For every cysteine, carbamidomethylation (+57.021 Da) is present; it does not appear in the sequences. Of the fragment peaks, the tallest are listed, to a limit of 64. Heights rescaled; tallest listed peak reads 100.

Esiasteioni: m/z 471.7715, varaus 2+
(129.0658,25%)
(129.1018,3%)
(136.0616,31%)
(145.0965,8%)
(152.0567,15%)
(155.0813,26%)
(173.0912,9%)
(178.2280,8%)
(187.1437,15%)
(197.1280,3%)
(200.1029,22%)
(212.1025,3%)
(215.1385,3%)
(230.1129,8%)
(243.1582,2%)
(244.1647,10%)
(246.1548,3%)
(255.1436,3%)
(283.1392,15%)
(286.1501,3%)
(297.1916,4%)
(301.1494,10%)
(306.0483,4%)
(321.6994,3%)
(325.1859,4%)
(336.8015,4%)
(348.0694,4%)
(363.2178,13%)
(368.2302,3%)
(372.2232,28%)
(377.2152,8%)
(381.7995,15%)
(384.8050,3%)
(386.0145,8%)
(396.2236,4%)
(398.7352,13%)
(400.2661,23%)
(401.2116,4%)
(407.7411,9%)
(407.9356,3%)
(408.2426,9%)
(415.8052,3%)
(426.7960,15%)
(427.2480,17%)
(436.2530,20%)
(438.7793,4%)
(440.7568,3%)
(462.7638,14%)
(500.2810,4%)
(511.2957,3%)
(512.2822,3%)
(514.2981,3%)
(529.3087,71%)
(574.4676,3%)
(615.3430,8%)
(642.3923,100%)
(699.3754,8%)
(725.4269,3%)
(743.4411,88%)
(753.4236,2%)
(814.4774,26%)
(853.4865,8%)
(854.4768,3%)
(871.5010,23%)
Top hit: AGATLERPK (very high, 99%)
PTMs: none | Molecular formula: C40H71N13O13 | Calculated mass: 941.5294 Da | Cleavages seen: 7 of 8 | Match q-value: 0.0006 | Species: Homo sapiens | Termini: one end was not made by the enzyme
Annotation: 244.1647 is y2+ | 400.2661 is y3+ | 529.3087 is y4+ | 642.3923 is y5+ | 321.6994 is y5++ | 743.4411 is y6+ | 372.2232 is y6++ | 814.4774 is y7+ | 407.7411 is y7++ | 871.5010 is y8+ | 436.2530 is y8++ | 129.0658 is b2+ | 200.1029 is b3+ | 301.1494 is b4+ | 699.3754 is b7+ | 129.1018 is y1-H2O+ | 511.2957 is y4-H2O+ | 512.2822 is y4-NH3+ | 725.4269 is y6-H2O+ | 363.2178 is y6-H2O++ | 398.7352 is y7-H2O++ | 853.4865 is y8-H2O+ | 854.4768 is y8-NH3+ | 427.2480 is y8-H2O++ | 283.1392 is b4-H2O+ | 396.2236 is b5-H2O+ | 462.7638 is parent-H2O++ | 145.0965 is internal AT-CO | 155.0813 is internal AT-H2O | 173.0912 is internal AT | 187.1437 is internal TL-CO | 197.1280 is internal TL-H2O | 212.1025 is internal GAT-H2O | 215.1385 is internal TL | 230.1129 is internal GAT | 286.1501 is internal ER | 500.2810 is internal TLER | 408.2426 is y7++ iso1

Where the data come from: Sample organism: Homo sapiens. The study maps site-specific N-glycosylation of the ErbB2 receptor in gastric cancer cells and asks how ST6Gal1-mediated alpha2,6-sialylation affects trastuzumab sensitivity. ErbB2 was immunoprecipitated from NCI-N87 wild-type and three CRISPR ST6GAL1 knockout clones (two biological replicates), gel-purified and analysed by glycoproteomics. Experimental condition: material: ErbB2 immunoprecipitate, gel band. The protease used was trypsin. Fragmentation was carried out by HCD, with Orbitrap Fusion as the instrument.